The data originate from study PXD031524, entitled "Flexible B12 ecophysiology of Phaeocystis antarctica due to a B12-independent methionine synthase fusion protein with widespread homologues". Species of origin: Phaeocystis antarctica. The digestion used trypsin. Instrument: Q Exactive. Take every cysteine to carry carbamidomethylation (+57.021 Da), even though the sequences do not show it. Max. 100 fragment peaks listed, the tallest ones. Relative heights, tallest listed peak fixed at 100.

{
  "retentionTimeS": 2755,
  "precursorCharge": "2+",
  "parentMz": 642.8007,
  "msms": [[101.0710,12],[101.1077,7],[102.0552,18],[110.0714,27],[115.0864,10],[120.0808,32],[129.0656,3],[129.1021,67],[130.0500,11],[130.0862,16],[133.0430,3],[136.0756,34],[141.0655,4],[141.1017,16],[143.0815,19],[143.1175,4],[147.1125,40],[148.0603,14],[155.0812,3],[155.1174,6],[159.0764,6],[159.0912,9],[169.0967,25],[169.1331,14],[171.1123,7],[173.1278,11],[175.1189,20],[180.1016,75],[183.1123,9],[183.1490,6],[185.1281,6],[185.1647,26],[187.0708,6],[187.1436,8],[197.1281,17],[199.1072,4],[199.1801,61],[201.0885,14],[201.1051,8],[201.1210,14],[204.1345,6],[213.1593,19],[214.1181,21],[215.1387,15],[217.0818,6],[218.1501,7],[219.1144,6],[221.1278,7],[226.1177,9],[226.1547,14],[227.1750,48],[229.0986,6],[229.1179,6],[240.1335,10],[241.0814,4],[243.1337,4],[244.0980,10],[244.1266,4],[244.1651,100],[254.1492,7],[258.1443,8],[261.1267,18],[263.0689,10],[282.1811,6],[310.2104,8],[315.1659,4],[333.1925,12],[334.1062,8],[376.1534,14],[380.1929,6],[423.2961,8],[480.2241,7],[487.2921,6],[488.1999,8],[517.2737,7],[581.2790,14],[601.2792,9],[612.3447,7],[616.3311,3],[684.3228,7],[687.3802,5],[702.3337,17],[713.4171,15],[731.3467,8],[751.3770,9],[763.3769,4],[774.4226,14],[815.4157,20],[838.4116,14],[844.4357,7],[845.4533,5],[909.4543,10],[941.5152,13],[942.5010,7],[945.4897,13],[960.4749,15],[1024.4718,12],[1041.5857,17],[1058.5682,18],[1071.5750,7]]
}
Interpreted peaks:
mz,ion
147.1125,y1
333.1925,y2
480.2241,y3
581.2790,y4
751.3770,y6
838.4116,y7
909.4543,y8
1024.4718,y9
261.1267,b2
376.1534,b3
129.1021,y1-H2O
130.0862,y1-NH3
517.2737,y4-CH4SO
687.3802,y6-CH4SO
845.4533,y8-CH4SO
960.4749,y9-CH4SO
197.1281,b2-CH4SO
101.1077,immonium K
159.0912,immonium W
Call: LM(ox)DASGITM(ox)WK, fairly confident
Chemical formula: C55H89N13O18S2; Monoisotopic mass: 1283.5890 Da; Precursor mass error: -1.7 ppm; Explained intensity: 21%; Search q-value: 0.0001; Neutral mass: 1283.587 Da; Order not shown by the fragments: L1-M2, G6-I7